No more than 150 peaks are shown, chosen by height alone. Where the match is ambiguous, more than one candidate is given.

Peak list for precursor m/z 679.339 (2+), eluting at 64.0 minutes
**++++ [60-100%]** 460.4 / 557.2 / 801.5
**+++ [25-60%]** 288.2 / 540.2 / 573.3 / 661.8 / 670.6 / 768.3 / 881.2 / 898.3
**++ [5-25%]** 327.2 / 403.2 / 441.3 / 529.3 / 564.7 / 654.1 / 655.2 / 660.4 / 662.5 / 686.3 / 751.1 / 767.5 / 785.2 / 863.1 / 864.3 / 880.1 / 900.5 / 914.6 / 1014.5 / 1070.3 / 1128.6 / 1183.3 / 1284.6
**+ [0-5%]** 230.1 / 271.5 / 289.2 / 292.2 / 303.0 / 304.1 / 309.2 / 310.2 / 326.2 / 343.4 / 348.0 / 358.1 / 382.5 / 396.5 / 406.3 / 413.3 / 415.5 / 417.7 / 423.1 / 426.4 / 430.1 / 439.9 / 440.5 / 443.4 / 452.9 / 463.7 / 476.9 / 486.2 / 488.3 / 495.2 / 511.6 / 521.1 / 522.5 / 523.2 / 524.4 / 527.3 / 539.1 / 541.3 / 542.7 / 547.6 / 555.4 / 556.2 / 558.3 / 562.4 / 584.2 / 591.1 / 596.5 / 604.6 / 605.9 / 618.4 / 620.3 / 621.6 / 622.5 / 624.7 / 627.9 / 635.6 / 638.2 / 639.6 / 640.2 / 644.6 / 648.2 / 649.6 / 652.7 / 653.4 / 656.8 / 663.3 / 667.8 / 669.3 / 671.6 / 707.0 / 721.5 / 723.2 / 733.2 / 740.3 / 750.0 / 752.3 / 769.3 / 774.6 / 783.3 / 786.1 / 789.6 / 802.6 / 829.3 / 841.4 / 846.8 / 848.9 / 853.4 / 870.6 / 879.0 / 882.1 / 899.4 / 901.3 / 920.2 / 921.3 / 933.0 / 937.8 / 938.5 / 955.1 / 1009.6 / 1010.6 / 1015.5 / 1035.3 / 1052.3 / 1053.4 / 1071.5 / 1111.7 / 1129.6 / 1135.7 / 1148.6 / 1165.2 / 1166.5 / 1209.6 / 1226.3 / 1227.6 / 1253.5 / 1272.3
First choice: NDNNVDILGDLR
Confidence: 99%
Modifications: none
Chemical formula: C55H92N18O22
Calculated mass: 1356.6634 Da
Matched intensity: 64%
Bonds covered: 9 of 11
Peptide ends: one end was not made by the enzyme
Order not shown by the fragments: N1-D2, L11-R12
Annotated peaks:
230.1: b2
288.2: y2
326.2: b3-H2O
327.2: b3-NH3
403.2: y3
441.3: b4-NH3
460.4: y4
529.3: a5
539.1: b5-H2O
540.2: b5-NH3
541.3: b5-NH3 13C
557.2: b5
558.3: b5 13C
573.3: y5
655.2: b6-NH3
669.3: y6-NH3
670.6: parent-H2O 2+
686.3: y6
767.5: b7-H2O
768.3: b7-NH3
769.3: b7-NH3 13C
785.2: b7
786.1: b7 13C
801.5: y7
802.6: y7 13C
898.3: b8
899.4: b8 13C
900.5: y8
1014.5: y9
1015.5: y9 13C
1053.4: b10-NH3
1128.6: y10
1129.6: y10 13C
1166.5: b11-NH3

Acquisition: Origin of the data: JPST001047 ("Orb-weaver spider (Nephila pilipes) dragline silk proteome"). Organism of origin: Nephila pilipes. The sample: material: dragline silk. Cleaved with trypsin. Analysis was carried out on LTQ Orbitrap. The fragment scans are low resolution (about ±0.5 m/z).